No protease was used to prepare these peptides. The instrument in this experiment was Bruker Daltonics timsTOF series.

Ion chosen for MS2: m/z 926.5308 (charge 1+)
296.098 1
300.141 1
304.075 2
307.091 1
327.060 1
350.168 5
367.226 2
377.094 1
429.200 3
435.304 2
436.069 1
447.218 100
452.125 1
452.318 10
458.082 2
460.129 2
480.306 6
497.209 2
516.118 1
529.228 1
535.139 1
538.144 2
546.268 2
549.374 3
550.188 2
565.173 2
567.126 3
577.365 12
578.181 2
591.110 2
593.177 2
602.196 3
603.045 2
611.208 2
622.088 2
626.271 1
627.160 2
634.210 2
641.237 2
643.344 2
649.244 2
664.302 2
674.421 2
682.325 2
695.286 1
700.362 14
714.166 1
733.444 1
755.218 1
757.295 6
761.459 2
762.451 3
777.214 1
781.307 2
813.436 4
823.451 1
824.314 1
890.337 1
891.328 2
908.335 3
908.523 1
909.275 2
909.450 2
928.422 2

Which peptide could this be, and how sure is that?
#1 LLGPVPPSF: confident, 99%

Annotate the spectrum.
350.168 y3+
447.218 y4+
643.344 y6+
700.362 y7+
813.436 y8+
480.306 b5+
577.365 b6+
674.421 b7+
761.459 b8+
429.200 y4-H2O+
452.318 a5+
549.374 a6+
733.444 a8+
908.523 precursor-H2O+
367.226 int. LGPV

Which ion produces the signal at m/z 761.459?
The annotation at m/z 761.459 is b8+, which stands for the first 8 residues (LLGPVPPS), charge 1+.

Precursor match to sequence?
The error is -4.1 ppm, given a calculated m/z of 926.5346.

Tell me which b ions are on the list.
b5, b6, b7 and b8.